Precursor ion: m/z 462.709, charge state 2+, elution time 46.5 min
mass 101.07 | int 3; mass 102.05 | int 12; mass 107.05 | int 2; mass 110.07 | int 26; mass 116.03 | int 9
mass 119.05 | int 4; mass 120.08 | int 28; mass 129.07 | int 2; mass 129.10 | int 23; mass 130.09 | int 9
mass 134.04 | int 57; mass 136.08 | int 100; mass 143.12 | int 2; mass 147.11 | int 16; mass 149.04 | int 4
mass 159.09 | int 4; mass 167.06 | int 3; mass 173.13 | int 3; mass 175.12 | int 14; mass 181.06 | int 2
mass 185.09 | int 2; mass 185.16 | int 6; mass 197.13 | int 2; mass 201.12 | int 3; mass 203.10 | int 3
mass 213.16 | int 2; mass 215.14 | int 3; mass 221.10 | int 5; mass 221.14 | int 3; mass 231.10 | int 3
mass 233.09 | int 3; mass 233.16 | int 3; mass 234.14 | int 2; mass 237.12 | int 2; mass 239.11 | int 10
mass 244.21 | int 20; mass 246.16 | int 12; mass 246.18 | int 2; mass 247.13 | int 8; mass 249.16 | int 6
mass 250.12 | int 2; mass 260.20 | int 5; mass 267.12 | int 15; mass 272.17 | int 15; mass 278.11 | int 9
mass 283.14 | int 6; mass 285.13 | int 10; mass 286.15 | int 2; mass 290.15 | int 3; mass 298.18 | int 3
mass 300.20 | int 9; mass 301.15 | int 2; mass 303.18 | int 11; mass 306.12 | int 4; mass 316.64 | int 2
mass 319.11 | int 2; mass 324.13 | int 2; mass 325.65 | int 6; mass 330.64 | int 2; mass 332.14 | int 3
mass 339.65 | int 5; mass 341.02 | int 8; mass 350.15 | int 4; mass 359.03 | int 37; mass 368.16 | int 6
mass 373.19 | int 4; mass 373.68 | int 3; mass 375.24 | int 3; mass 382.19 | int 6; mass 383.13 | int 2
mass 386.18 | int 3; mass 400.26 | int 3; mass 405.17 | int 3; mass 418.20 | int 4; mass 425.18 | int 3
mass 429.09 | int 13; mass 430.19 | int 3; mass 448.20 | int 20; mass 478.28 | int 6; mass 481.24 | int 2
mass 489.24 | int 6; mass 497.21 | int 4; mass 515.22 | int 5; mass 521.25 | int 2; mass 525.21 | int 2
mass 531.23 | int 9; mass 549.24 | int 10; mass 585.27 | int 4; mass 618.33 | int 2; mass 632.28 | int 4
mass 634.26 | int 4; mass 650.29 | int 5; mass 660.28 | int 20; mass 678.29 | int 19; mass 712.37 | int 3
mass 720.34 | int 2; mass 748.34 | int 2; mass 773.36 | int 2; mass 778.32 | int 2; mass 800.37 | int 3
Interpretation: YFHTELD, probability 85%; alternatively none of these, probability 15%
Modified residues: none
Elemental formula: C43H57N9O14
Bond coverage: 4 of 6
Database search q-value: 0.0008
Neutral mass: 923.403 Da
Annotated peaks: 102.05 is E immonium, 110.07 is H immonium, 116.03 is y1-H2O, 120.08 is F immonium, 134.04 is y1, 136.08 is Y immonium, 203.10 is internal TE-CO, 221.10 is internal HT-H2O, 231.10 is internal TE, 239.11 is internal HT, 247.13 is y2, 283.14 is a2, 285.13 is internal FH, 330.64 is b5-H2O++, 339.65 is b5++, 350.15 is internal HTE-H2O, 368.16 is internal HTE, 386.18 is internal FHT, 430.19 is b3-H2O, 448.20 is b3, 481.24 is internal HTEL, 515.22 is internal FHTE, 521.25 is a4, 531.23 is b4-H2O, 549.24 is b4, 650.29 is a5, 660.28 is b5-H2O, 678.29 is b5, 773.36 is b6-H2O

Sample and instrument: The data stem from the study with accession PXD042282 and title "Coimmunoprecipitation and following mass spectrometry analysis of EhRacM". Material from Entamoeba histolytica HM-1:IMSS was analysed. Conditions of this sample: strain: HM-1:IMSS; material: trophozoites; genotype: HA-EhRacM overexpression; treatment: DSP crosslinking; medium: BIS medium; extract: anti-HA co-immunoprecipitation eluate. Proteins were subjected to digestion with trypsin. Mass spectrometer: Orbitrap Fusion Lumos.